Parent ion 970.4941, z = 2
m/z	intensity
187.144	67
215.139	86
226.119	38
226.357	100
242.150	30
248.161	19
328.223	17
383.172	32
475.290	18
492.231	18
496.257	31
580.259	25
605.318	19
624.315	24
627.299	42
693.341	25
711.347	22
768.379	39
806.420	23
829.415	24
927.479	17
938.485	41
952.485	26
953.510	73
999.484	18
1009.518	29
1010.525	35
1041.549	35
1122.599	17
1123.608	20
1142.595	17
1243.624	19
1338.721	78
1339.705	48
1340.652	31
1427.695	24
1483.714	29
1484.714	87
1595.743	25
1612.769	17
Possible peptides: unassigned

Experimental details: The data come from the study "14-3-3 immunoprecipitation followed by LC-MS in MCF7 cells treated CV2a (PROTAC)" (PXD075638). The sample was sourced from Homo sapiens. Experimental condition: strain: MCF7; material: cells; extract: pan-14-3-3 immunoprecipitation. The protein sample was treated with trypsin for digestion. Spectra were recorded on Orbitrap Exploris 480 using HCD fragmentation.